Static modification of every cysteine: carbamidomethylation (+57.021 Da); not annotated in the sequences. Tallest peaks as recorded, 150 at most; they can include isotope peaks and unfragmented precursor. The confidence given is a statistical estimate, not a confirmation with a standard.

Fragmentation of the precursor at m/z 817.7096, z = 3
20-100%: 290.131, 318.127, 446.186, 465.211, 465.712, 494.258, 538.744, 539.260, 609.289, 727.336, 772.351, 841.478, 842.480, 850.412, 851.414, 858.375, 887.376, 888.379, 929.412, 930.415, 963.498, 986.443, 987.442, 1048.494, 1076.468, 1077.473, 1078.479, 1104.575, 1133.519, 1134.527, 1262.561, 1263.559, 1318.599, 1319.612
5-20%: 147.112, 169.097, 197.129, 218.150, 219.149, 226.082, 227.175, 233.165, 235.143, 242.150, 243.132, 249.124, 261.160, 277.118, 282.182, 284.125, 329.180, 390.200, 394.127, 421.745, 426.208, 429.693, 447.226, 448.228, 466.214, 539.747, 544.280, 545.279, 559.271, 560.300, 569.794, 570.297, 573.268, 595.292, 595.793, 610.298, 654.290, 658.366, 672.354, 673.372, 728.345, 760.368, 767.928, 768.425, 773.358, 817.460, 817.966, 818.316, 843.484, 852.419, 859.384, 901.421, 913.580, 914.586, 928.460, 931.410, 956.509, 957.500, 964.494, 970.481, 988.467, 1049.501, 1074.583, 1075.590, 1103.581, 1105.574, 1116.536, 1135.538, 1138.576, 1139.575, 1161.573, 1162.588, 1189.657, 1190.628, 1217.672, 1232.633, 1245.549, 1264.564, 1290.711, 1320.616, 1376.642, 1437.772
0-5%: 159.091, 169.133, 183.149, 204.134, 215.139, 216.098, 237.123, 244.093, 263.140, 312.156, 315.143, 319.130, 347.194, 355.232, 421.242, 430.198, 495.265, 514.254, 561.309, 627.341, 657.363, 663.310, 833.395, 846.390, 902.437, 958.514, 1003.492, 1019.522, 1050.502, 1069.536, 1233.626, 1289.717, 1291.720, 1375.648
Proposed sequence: RPGDTAEMAFLEFVDYDFEAK, high, 99%
Modifications: none | Elemental formula: C111H159N25O36S | Calculated monoisotopic mass: 2450.1100 Da | Intensity explained: 51% | Bond coverage: 15 of 20 | Protein: Large ribosomal subunit protein bL17 (rplQ, Q6MJ37) | Protein positions: 104-124 | Observed mass: 2450.107 Da | Residues the ladder does not order: R1-D4, T5-E7
Marked peaks: 147.11 (y1), 218.15 (y2), 347.19 (y3), 494.26 (y4), 609.29 (y5), 772.35 (y6), 887.38 (y7), 986.44 (y8), 1133.52 (y9), 1262.56 (y10), 1375.65 (y11), 426.21 (b4), 727.34 (b7), 858.38 (b8), 429.69 (b8^2+), 929.41 (b9), 465.21 (b9^2+), 1076.47 (b10), 538.74 (b10^2+), 595.29 (b11^2+), 1318.60 (b12), 329.18 (y3-H2O), 1245.55 (y10-NH3), 901.42 (a9), 1048.49 (a10), 215.14 (internal LE-CO), 233.17 (internal FL-CO), 243.13 (internal LE), 249.12 (internal EF-CO), 261.16 (internal FL), 277.12 (internal EF), 390.20 (internal FLE), 430.20 (b8^2+ isotope), 465.71 (b9^2+ isotope), 466.21 (b9^2+ 2nd isotope), 495.27 (y4 isotope), 595.79 (b11^2+ isotope), 610.30 (y5 isotope), 728.35 (b7 isotope), 773.36 (y6 isotope), 859.38 (b8 isotope), 888.38 (y7 isotope), 930.42 (b9 isotope), 931.41 (b9 2nd isotope), 987.44 (y8 isotope), 1049.50 (a10 isotope), 1050.50 (a10 2nd isotope), 1077.47 (b10 isotope), 1078.48 (b10 2nd isotope), 1134.53 (y9 isotope), 1135.54 (y9 2nd isotope), 1263.56 (y10 isotope), 1264.56 (y10 2nd isotope), 1319.61 (b12 isotope), 1320.62 (b12 2nd isotope)

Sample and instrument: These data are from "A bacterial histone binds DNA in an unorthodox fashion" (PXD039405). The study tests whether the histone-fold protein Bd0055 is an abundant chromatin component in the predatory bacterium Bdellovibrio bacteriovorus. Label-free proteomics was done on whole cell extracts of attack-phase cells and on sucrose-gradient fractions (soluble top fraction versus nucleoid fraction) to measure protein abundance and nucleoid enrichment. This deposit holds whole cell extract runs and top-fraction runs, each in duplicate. The sample: organism: Bdellovibrio bacteriovorus; material: cells; extract: whole cell extract; method: Q Exactive, HCD, 120 min gradient. Digestion: trypsin. MS2 fragmentation method: HCD.